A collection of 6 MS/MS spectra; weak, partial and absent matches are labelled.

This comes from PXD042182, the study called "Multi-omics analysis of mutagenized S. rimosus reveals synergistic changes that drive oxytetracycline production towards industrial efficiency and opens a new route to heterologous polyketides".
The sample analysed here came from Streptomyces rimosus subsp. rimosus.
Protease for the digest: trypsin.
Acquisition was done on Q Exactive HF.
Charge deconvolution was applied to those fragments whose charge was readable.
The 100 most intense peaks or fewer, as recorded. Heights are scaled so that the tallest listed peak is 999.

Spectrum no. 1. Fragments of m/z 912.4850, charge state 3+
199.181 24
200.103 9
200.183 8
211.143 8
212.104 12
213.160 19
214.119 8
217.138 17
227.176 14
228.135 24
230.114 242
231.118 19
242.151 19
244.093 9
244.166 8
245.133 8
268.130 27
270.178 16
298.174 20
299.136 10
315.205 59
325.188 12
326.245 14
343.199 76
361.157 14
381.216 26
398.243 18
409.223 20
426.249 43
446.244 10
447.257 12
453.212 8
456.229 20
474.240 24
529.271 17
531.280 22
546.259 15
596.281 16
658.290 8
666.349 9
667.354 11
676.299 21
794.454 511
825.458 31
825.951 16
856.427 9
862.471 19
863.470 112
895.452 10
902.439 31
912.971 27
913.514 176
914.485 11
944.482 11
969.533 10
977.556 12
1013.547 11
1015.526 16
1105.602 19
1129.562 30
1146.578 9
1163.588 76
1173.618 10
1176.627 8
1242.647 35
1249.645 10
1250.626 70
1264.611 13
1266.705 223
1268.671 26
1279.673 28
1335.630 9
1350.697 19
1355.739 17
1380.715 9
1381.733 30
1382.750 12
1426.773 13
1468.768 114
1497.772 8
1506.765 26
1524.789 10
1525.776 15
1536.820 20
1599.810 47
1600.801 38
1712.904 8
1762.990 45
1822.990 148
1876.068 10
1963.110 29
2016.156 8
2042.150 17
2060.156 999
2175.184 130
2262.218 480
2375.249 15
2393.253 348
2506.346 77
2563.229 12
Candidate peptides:
1) TGALMSDPSLLLTRPTATDPSLAPPGR [confident]
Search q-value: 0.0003
Source protein: Zeta-carotene-forming phytoene desaturase (carA1, A0ABY3YSI9)
Fragment ions: 199.181 LL-CO internal | 200.183 LL-CO internal isotope | 212.104 b3-H2O+ | 217.138 LM-CO internal | 227.176 LL internal | 230.114 b3+ | 231.118 b3+ isotope | 242.151 GAL internal | 245.133 LM internal | 315.205 a4+ | 325.188 b4-H2O+ | 343.199 b4+ | 409.223 y4-NH3+ | 426.249 y4+ | 446.244 y9-H2O++ | 456.229 b5-H2O+ | 474.240 b5+ | 658.290 b7-H2O+ | 676.299 b7+ | 794.454 y8+ | 825.458 y16++ | 863.470 b17++ | 1279.673 y13+ | 1536.820 y15+ | 1762.990 y17+ | 1876.068 y18+ | 1963.110 y19+ | 2042.150 y20-H2O+ | 2060.156 y20+ | 2175.184 y21+ | 2262.218 y22+ | 2375.249 y23-H2O+ | 2393.253 y23+ | 2506.346 y24+

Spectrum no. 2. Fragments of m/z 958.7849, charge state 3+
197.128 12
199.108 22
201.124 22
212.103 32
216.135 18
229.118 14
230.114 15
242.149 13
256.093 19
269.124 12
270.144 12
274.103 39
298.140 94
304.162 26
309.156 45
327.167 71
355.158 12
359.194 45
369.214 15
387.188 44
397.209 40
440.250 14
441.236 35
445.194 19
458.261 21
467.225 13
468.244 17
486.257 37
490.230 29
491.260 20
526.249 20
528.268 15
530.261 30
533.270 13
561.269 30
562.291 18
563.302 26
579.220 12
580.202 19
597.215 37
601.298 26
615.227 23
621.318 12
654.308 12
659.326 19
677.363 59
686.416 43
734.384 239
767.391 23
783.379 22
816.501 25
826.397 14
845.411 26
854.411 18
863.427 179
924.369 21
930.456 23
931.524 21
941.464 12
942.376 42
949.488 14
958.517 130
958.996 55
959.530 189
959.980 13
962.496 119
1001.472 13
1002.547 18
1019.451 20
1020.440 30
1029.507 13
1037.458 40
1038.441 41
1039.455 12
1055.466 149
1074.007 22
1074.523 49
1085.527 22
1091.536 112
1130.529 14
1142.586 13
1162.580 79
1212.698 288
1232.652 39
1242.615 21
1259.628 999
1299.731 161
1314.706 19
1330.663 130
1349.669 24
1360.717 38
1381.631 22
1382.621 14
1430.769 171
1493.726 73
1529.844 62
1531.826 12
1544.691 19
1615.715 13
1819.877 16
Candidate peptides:
1) DGGPNSSPTELPTQYAPAEVEGPLYER [confident]
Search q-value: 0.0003
Source protein: Valine--tRNA ligase (valS, A0ABY3Z8G7)
Fragment ions: 199.108 PT internal | 201.124 EV-CO internal | 212.103 PN internal | 229.118 EV internal | 230.114 TQ internal | 269.124 GPN internal | 298.140 PAE internal | 304.162 y2+ | 309.156 PTQ-H2O internal | 327.167 PTQ internal | 397.209 PAEV internal | 440.250 LPTQ internal | 441.236 PTEL internal | 467.225 y3+ | 490.230 PTQY internal | 526.249 PAEVE internal | 561.269 PTQYA internal | 621.318 y11-H2O++ | 677.363 y5+ | 734.384 y6+ | 845.411 y7-H2O+ | 863.427 y7+ | 924.369 b10-H2O+ | 942.376 b10+ | 962.496 y8+ | 1037.458 b11-H2O+ | 1038.441 b11-NH3+ | 1055.466 b11+ | 1074.523 y9-NH3+ | 1091.536 y9+ | 1162.580 y10+ | 1242.615 y11-NH3+ | 1259.628 y11+ | 1330.663 y12+ | 1381.631 b14+ | 1493.726 y13+ | 1544.691 b15+ | 1615.715 b16+ | 1819.877 y16+

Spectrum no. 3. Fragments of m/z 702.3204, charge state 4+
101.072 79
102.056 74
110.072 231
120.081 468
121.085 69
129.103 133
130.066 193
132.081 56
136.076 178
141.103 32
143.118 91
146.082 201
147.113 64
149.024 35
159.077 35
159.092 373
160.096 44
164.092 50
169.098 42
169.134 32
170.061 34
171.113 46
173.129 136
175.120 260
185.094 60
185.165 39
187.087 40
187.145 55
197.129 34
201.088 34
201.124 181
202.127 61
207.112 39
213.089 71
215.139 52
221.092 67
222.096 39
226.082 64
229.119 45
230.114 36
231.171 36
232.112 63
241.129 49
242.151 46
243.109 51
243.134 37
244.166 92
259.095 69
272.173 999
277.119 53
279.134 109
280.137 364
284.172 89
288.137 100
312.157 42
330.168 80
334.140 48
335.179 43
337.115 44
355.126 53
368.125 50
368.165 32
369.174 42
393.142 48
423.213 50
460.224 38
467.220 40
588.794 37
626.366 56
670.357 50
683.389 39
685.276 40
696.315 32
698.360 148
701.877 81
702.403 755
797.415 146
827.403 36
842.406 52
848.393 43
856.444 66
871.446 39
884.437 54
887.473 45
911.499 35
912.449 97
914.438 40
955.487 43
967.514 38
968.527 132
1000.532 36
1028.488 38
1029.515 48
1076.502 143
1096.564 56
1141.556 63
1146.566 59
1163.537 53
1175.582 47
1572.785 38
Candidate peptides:
1) TRPAGGTGWSGWQDIQAHDDDAPDPR [tentative]
Fragment ions: 101.072 Imm-Q | 110.072 Imm-H | 159.092 Imm-W | 160.096 Imm-W isotope | 175.120 y1+ | 241.129 b2-NH3+ | 272.173 y2+ | 698.360 b8+ | 856.444 a9+ | 884.437 b9+ | 1028.488 b11+

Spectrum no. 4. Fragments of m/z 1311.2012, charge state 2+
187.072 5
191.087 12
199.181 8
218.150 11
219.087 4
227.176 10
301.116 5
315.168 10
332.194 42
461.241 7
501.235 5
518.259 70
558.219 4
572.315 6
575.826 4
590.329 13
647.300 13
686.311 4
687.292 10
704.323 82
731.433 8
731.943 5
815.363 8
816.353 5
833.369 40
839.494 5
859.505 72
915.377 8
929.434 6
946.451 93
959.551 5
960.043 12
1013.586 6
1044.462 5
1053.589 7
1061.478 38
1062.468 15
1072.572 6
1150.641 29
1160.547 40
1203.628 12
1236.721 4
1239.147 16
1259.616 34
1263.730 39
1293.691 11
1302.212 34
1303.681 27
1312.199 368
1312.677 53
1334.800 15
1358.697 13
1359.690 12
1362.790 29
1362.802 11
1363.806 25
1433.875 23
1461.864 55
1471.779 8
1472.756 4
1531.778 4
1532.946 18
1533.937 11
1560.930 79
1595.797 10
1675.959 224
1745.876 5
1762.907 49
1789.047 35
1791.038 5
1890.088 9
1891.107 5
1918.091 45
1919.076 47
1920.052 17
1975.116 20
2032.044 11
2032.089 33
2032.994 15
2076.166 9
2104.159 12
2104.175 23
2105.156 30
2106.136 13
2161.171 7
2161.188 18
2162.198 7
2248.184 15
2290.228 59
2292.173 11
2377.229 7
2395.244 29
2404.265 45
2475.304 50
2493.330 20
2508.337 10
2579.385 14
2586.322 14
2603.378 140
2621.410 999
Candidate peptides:
1) ILFSELRPGHIVVVDIEGEGENAK [confident]
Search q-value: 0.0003
Source protein: ATP-dependent Clp protease ATP-binding subunit ClpC1 (clpC4, A0ABY3Z1N9)
Fragment ions: 187.072 EG internal | 199.181 a2+ | 218.150 y2+ | 227.176 b2+ | 301.116 GEN internal | 315.168 y3-NH3+ | 332.194 y3+ | 461.241 y4+ | 501.235 y5-NH3+ | 518.259 y5+ | 572.315 b5-H2O+ | 590.329 b5+ | 647.300 y6+ | 686.311 y7-H2O+ | 687.292 y7-NH3+ | 704.323 y7+ | 731.433 b13++ | 815.363 y8-H2O+ | 833.369 y8+ | 859.505 b7+ | 929.434 y9-NH3+ | 946.451 y9+ | 959.551 b17++ | 1013.586 b9+ | 1044.462 y10-NH3+ | 1061.478 y10+ | 1072.572 b20-NH3++ | 1150.641 b10+ | 1160.547 y11+ | 1259.616 y12+ | 1263.730 b11+ | 1302.212 p-H2O++ | 1334.800 a12+ | 1358.697 y13+ | 1359.690 y13+ isotope | 1362.790 b12+ | 1433.875 a13+ | 1461.864 b13+ | 1471.779 y14+ | 1532.946 a14+ | 1533.937 a14+ isotope | 1560.930 b14+ | 1675.959 b15+ | 1745.876 y17-NH3+ | 1762.907 y17+ | 1789.047 b16+ | 1890.088 a17+ | 1891.107 a17+ isotope | 1918.091 b17+ | 1975.116 b18+ | 2032.089 y19+ | 2076.166 a19+ | 2104.159 b19+ | 2105.156 b19+ isotope | 2161.188 b20+ | 2162.198 b20+ isotope | 2248.184 y21+ | 2290.228 b21+ | 2377.229 y22-H2O+ | 2395.244 y22+ | 2404.265 b22+ | 2475.304 b23+ | 2508.337 y23+ | 2621.410 p+

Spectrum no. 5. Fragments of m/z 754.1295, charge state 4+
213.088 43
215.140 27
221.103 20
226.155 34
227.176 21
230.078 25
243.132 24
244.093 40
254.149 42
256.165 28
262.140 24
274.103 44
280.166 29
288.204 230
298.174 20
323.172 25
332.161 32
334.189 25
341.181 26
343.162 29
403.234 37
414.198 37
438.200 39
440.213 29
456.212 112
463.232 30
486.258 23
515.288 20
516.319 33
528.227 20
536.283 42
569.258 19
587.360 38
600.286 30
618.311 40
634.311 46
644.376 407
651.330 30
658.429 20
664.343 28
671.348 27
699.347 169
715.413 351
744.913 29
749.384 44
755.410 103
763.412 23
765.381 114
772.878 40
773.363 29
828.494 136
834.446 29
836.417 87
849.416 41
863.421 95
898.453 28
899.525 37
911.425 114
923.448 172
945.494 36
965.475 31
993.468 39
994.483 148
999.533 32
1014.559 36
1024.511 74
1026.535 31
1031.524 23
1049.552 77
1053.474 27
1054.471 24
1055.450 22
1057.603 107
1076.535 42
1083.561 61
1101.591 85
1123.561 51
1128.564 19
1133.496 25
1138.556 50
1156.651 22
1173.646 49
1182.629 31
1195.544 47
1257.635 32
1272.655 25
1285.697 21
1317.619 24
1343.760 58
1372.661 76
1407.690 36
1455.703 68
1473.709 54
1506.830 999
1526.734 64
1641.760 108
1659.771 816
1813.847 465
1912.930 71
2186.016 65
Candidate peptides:
1) NDIALHVAHTNADTADPGVSDALAGALDLR [confident]
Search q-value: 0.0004
Source protein: GTP cyclohydrolase 1 type 2 homolog (SRIMR7_28880, A0ABY3Z816)
Fragment ions: 213.088 DP internal | 230.078 b2+ | 254.149 PGV internal | 256.165 ALA internal | 274.103 SDA internal | 288.204 y2+ | 341.181 PGVS internal | 343.162 b3+ | 403.234 y3+ | 414.198 b4+ | 456.212 PGVSD internal | 486.258 b9++ | 516.319 y4+ | 587.360 y5+ | 644.376 y6+ | 664.343 b6+ | 715.413 y7+ | 763.412 b7+ | 772.878 b15++ | 828.494 y8+ | 834.446 b8+ | 899.525 y9+ | 1014.559 y10+ | 1101.591 y11+ | 1257.635 b12+ | 1372.661 b13+ | 1455.703 b14-H2O+ | 1473.709 b14+ | 1526.734 b15-H2O+ | 1641.760 b16-H2O+ | 1659.771 b16+ | 1813.847 b18+ | 1912.930 b19+ | 2186.016 b22+

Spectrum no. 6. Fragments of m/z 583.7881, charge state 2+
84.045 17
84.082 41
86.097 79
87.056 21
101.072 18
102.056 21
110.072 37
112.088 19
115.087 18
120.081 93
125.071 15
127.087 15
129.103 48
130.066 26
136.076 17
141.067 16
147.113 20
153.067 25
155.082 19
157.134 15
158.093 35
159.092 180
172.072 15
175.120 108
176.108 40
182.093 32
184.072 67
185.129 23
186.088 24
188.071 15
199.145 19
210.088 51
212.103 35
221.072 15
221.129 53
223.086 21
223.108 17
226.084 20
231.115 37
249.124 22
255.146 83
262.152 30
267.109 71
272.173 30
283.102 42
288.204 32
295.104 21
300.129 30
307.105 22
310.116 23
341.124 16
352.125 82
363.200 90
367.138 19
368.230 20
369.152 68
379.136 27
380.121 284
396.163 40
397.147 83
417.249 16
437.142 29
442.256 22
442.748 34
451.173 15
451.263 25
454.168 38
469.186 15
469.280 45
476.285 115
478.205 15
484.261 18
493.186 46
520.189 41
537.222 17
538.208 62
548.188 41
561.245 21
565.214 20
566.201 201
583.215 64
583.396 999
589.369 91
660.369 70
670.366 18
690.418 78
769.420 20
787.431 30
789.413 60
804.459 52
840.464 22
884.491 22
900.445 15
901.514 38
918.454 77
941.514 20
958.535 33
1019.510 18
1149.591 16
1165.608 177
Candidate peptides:
1) FTEEGSVELR [confident]
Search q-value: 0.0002
Source protein: histidine kinase (barA1, A0ABY3YRU7)
Fragment ions: 84.045 Imm-E-H2O | 86.097 Imm-L/I | 102.056 Imm-E | 112.088 Imm-R-NH3 | 120.081 Imm-F | 158.093 y1-NH3+ | 175.120 y1+ | 221.129 a2+ | 231.115 b2-H2O+ | 249.124 b2+ | 288.204 y2+ | 417.249 y3+ | 660.369 y6+ | 789.413 y7+ | 900.445 y8-H2O+ | 918.454 y8+ | 1019.510 y9+